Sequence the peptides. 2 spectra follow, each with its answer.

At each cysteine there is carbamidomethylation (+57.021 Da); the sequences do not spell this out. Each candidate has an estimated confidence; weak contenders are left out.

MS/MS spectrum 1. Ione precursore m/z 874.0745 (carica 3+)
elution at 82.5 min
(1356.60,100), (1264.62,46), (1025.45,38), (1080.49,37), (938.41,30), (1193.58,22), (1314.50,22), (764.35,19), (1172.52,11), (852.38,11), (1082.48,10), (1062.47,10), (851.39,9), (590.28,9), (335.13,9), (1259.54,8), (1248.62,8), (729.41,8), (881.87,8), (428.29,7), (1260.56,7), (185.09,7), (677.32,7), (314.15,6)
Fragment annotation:
y6 590.28
y7 +S 677.32
y8 +S 764.35
y9 +S 851.39
y10 +S 938.41
y11 +S 1025.45
y12 +F 1172.52
y13 +S 1259.54
y14 +P 1356.60
b10 1080.49
b11 +L 1193.58
b12 +A 1264.62
b10-H2O 1062.47
internal PS 185.09
Peptide candidates: {"EELHPTASSQLAPSFSSSSSSSSGPR": "fairly confident, 90%"}
Observed mass: 2619.202 Da

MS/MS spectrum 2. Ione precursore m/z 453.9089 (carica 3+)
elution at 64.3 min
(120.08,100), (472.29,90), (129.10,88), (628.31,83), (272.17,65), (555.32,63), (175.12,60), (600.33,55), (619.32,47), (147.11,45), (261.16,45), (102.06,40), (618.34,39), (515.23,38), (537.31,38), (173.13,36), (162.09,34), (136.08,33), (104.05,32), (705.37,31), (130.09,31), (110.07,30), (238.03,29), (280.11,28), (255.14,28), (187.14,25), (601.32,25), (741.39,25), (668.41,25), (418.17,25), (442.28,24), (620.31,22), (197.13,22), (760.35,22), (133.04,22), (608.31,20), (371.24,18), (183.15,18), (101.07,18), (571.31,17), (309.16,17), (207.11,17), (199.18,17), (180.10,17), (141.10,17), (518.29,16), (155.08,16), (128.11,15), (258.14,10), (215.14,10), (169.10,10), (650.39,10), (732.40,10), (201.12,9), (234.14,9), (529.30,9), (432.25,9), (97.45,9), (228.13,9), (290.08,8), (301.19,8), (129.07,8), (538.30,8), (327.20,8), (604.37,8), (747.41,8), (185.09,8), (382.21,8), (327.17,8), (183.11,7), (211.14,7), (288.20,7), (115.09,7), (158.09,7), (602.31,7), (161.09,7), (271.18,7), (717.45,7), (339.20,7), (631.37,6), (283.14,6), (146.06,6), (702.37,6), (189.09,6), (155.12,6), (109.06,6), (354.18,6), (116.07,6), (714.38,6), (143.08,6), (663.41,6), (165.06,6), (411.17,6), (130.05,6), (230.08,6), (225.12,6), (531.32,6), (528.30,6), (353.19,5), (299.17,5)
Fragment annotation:
y1 +R 175.12
y2 +P 272.17
y3 +V 371.24
y4 +T 472.29
y5 +M(+15.99) 619.32
b3 +KCE 418.17
b4 +P 515.23
b5 +I 628.31
b6 +I 741.39
y1-NH3 158.09
y2-NH3 255.14
y4-NH3²⁺ 228.13
y5-CH4SO 555.32
y5-H2O 601.32
y6-CH4SO 668.41
E immonium 102.06
M immonium 104.05
C(cam) immonium 133.04
Peptide candidates: {"KCEPIIM(+15.99)TVPR": "confident, 99%"}
Observed mass: 1358.705 Da

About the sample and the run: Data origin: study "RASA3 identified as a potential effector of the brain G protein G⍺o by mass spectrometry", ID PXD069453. Organism: Mus musculus. Recorded for this sample: material: whole brain lysate immunoprecipitate; treatment: anti-Gαo IP, GTPγS; dose: 100 µM nucleotide; extract: gel plug in-gel tryptic digest. Proteins were subjected to digestion with trypsin. What were the spectra measured on? Q Exactive Plus.